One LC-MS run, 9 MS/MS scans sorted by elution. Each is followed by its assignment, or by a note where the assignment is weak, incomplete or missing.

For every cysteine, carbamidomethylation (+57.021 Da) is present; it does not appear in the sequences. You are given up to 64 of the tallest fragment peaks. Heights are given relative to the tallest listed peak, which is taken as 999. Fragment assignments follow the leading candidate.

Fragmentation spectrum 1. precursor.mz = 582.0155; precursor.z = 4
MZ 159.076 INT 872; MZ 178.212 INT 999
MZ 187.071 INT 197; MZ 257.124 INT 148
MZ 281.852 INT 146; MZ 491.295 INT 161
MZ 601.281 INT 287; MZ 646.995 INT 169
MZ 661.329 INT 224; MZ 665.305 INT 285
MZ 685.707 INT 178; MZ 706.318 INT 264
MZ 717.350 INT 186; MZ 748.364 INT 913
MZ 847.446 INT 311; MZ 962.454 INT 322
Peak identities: [(159.076, "a2"), (187.071, "b2"), (257.124, "int. QQ"), (601.281, "y10-NH3++"), (661.329, "y5"), (665.305, "y11-NH3++"), (717.350, "y12++"), (748.364, "y6"), (847.446, "y7"), (962.454, "y8")]
Proposed sequence: DAFK[GG]SNDSQQQDVSEFTHK (fairly confident, 90%)
Chemical formula: C97H145N29O38
Monoisotopic mass: 2324.0305 Da
Bonds covered: 6 of 18
Organism: Homo sapiens

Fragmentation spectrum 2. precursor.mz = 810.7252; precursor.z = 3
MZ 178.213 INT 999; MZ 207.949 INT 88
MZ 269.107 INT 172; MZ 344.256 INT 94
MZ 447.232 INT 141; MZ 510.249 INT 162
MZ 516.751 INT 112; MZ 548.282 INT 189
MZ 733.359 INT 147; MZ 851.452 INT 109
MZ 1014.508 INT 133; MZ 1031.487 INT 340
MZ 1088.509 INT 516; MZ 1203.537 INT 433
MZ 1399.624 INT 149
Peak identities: [(269.107, "b2"), (447.232, "y4"), (510.249, "b5"), (548.282, "y5"), (733.359, "y7"), (851.452, "b7"), (1031.487, "y10"), (1088.509, "y11"), (1203.537, "y12"), (1399.624, "y14-NH3")]
Proposed sequence: HMAGLK[GG]VYNVDGPSNNATGQSR (fairly confident, 90%)
Chemical formula: C100H160N34O35S
Monoisotopic mass: 2429.1506 Da
Bonds covered: 9 of 21
Organism: Homo sapiens

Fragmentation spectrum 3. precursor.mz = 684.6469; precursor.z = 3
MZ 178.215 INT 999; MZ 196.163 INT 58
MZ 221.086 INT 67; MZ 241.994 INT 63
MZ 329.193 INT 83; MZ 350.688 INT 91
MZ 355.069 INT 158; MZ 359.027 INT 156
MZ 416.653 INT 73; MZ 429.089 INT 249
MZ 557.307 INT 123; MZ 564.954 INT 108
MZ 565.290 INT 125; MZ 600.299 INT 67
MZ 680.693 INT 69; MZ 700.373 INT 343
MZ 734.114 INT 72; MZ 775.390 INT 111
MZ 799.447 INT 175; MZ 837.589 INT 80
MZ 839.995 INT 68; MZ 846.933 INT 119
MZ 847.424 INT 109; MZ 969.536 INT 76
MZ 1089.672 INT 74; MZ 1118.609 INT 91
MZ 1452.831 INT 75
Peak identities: [(329.193, "y3"), (557.307, "y5"), (600.299, "y10++"), (799.447, "y6"), (969.536, "y8")]
Proposed sequence: NSNM[Oxidation]GFWDDAVK[GG]EVGPR (fairly confident, 90%)
Chemical formula: C87H130N26O30S
Monoisotopic mass: 2050.9167 Da
Bonds covered: 5 of 16
Organism: Homo sapiens

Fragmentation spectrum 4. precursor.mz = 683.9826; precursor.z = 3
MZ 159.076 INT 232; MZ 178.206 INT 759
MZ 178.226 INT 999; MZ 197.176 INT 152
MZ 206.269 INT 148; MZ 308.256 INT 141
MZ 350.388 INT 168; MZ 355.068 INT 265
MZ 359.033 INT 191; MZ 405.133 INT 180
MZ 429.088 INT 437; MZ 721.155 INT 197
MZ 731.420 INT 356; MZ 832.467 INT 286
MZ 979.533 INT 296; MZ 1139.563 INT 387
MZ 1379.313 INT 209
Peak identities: [(159.076, "a2"), (731.420, "y5"), (832.467, "y6"), (979.533, "y7"), (1139.563, "y8")]
Proposed sequence: DAGYEFDICFTSVQK[GG]R (fairly confident, 90%)
Chemical formula: C89H132N24O30S
Monoisotopic mass: 2048.9262 Da
Bonds covered: 4 of 15
Organism: Homo sapiens

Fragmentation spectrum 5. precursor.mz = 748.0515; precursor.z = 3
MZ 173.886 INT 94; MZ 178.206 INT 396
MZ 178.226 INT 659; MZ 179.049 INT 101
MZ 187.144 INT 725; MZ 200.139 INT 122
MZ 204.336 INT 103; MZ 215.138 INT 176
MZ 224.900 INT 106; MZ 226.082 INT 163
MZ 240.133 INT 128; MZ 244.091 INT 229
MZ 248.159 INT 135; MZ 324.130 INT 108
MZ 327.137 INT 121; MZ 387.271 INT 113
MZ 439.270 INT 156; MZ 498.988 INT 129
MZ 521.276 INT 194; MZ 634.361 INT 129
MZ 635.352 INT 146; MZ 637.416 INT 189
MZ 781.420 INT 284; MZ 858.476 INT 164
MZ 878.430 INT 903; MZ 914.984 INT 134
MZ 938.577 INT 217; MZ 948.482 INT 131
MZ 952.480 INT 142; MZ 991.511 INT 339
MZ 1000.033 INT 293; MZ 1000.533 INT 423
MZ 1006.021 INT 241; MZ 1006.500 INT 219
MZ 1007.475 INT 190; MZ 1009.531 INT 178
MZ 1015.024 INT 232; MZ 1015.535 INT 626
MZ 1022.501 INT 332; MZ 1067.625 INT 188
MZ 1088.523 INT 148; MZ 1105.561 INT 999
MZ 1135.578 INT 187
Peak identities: [(226.082, "b2-H2O"), (244.091, "b2"), (248.159, "y2"), (439.270, "int. PK[GG]V"), (521.276, "y4"), (634.361, "y5"), (781.420, "b6"), (878.430, "y7"), (991.511, "y8"), (1000.033, "y16++"), (1000.533, "y16++ iso1"), (1006.500, "b8-H2O"), (1007.475, "b8-NH3"), (1088.523, "y9-NH3"), (1105.561, "y9")]
Proposed sequence: ENPK[GG]VVNEINIEDLCLTK (fairly confident, 90%)
Chemical formula: C95H160N26O34S
Monoisotopic mass: 2241.1311 Da
Bonds covered: 8 of 17
Organism: Homo sapiens

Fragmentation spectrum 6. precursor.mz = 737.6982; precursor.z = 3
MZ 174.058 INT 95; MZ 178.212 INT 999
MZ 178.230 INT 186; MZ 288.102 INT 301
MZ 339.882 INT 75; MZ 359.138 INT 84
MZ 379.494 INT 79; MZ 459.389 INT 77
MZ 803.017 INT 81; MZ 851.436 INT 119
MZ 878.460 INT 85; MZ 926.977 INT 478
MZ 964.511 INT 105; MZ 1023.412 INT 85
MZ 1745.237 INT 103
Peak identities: [(174.058, "b1"), (288.102, "b2"), (359.138, "b3"), (851.436, "y6"), (878.460, "y14++"), (926.977, "y15++"), (964.511, "y7")]
Proposed sequence: [Acetyl]-MNAPPAFESFLLFEGEK[GG]K (fairly confident, 85%)
Chemical formula: C102H151N23O30S
Monoisotopic mass: 2210.0718 Da
Bonds covered: 6 of 17
Organism: Homo sapiens

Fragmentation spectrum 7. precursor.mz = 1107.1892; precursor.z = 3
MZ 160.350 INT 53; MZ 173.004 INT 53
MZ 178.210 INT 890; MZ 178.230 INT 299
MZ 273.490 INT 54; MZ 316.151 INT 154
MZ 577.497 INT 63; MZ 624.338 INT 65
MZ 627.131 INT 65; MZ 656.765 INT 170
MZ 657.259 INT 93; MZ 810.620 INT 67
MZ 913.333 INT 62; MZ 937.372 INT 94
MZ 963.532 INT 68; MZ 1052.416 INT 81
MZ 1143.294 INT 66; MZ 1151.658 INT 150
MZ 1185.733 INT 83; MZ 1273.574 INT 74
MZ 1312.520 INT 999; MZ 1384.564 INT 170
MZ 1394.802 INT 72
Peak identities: [(316.151, "b3"), (656.765, "y10++"), (937.372, "y7"), (1052.416, "y8"), (1312.520, "y10")]
Proposed sequence: SLDIYSFIK[GG]EANTLNLAPYDACWNACR (tentative, 60%)

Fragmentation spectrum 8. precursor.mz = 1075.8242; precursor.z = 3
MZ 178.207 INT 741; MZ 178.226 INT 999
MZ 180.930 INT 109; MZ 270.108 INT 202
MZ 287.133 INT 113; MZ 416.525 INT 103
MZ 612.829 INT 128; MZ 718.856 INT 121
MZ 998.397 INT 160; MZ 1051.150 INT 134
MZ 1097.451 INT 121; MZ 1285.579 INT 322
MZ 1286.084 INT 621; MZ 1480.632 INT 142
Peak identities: [(270.108, "b3"), (998.397, "y8"), (1097.451, "y9"), (1285.579, "y20++"), (1286.084, "y20++ iso1")]
Proposed sequence: GPDWSIPILDFVEQK[GG]CEVFDDEEESK (tentative, 60%)

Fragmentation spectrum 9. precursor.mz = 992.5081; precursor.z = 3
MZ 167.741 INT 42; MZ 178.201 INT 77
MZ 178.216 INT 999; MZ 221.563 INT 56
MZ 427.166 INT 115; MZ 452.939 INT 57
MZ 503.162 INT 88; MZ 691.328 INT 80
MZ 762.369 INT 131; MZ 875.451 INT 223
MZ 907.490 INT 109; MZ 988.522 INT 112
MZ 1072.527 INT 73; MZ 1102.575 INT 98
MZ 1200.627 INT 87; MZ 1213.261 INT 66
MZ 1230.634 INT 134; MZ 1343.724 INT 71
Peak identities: [(691.328, "y6"), (762.369, "y7"), (875.451, "y8"), (988.522, "y9"), (1102.575, "y10"), (1200.627, "b9"), (1230.634, "y11"), (1343.724, "y12")]
Proposed sequence: DK[GG]LLCSQLQVADFLQNILAQEDTAK (fairly confident, 90%)
Chemical formula: C128H211N35O44S
Monoisotopic mass: 2974.5070 Da
Bonds covered: 8 of 24
Organism: Homo sapiens

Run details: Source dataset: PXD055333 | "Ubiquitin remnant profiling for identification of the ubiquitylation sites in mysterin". Taxon: Homo sapiens. Recorded for this sample: strain: HEK293T; material: cells; genotype: mysterin wild type overexpression; extract: K-ε-GG ubiquitin remnant peptide enrichment. The peptides result from digestion with trypsin. The peptide ions were fragmented by HCD; the mass spectrometer was Orbitrap Fusion Lumos.